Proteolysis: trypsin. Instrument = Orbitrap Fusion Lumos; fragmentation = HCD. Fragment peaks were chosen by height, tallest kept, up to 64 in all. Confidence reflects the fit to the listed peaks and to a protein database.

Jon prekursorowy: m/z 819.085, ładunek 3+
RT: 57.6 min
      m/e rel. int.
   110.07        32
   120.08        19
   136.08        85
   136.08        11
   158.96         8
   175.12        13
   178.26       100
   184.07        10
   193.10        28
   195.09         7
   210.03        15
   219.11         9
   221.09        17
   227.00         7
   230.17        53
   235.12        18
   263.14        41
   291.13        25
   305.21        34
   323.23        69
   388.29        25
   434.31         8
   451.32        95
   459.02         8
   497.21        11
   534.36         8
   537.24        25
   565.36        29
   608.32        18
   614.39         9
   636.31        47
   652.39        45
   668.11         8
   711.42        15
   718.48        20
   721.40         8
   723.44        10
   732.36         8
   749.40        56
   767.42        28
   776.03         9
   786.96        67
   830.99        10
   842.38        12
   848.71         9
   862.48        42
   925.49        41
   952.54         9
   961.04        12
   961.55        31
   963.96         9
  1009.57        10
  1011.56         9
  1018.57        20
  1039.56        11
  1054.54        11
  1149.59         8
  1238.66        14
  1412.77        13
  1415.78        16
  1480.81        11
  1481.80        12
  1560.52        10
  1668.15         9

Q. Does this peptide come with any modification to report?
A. Yes. The peptide carries the following: a TMTpro tag on K20.

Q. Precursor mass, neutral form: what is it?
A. Taking the proton mass 1.00728 off the m/z and then multiplying by 3 gives 2454.233 Da.

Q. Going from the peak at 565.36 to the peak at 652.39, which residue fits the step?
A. Measured gap 87.03 versus residue mass 87.03: a match to serine (S).

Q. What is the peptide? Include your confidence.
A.
#1 NLDHGVLLVGYGYEGTDSNK[+304.2071], 0.99

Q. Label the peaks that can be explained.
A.
- 451.32: y1 +K[+304.2071]
- 565.36: y2 +N
- 652.39: y3 +S
- 767.42: y4 +D
- 925.49: y6 +GT
- 1054.54: y7 +E
- 537.24: b5
- 636.31: b6 +V
- 749.40: b7 +L
- 862.48: b8 +L
- 961.55: b9 +V
- 1018.57: b10 +G
- 1238.66: b12 +YG
- 732.36: b7-NH3
- 608.32: a6
- 721.40: a7
- 193.10: int. GY-CO
- 195.09: int. HG
- 221.09: int. GY
- 110.07: H immonium
- 136.08: Y immonium
- 305.21: whole tag

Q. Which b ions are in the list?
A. b5, b6, b7, b8, b9, b10 and b12.